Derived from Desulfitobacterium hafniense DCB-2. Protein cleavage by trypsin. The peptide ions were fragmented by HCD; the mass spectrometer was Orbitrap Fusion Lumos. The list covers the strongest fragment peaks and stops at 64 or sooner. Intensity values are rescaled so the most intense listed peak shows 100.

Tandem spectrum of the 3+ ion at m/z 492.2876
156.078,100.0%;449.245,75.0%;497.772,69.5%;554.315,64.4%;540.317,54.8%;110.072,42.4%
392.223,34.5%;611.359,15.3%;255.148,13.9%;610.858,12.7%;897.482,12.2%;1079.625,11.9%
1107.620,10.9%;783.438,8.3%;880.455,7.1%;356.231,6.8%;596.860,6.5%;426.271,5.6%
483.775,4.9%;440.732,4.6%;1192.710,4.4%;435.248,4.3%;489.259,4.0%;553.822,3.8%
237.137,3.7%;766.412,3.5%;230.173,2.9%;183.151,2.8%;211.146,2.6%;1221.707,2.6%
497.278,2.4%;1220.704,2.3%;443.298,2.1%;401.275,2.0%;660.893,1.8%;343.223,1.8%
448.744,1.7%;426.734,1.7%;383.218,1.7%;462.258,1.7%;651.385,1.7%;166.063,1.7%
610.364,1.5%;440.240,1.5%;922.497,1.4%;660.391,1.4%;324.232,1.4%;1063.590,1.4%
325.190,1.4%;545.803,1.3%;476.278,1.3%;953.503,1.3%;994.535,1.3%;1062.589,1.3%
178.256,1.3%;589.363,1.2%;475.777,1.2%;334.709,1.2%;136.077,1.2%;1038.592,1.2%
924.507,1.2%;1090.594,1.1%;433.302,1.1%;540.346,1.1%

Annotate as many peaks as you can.
y1 +H 156.08 | y2 +V 255.15 | b2 +(tmt)-GR 443.30 | b3 +P 540.35 | b4^2 +Q 334.71 | b5 +D 783.44 | b5^2 392.22 | b6 +N 897.48 | b6^2 449.25 | b7 +P 994.54 | b7^2 497.77 | b8 +L 1107.62 | b8^2 554.32 | b9 +I 1220.70 | b9^2 610.86 | b10^2 +V 660.39 | y2-H2O 237.14 | b2-NH3 426.27 | b4-NH3 651.39 | b5-NH3 766.41 | b5-H2O^2 383.22 | b6-NH3 880.46 | b6-H2O^2 440.24 | b6-NH3^2 440.73 | b7-NH3^2 489.26 | b8-NH3 1090.59 | b8-NH3^2 545.80 | a8 1079.63 | a9 1192.71 | internal PL-CO 183.15 | internal PL 211.15 | internal PLI 324.23 | internal NPL 325.19 | imm. H 110.07 | cleaved tag 230.17 | b9^2 M+1 611.36 | b10^2 M+1 660.89 | b9 M+1 1221.71

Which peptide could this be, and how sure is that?
(tmt)-GRPQDNPLIVH, 99%

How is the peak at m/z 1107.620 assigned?
Ion b8 is the peak at m/z 1107.620: the first 8 residues (GRPQDNPL), charge 1+.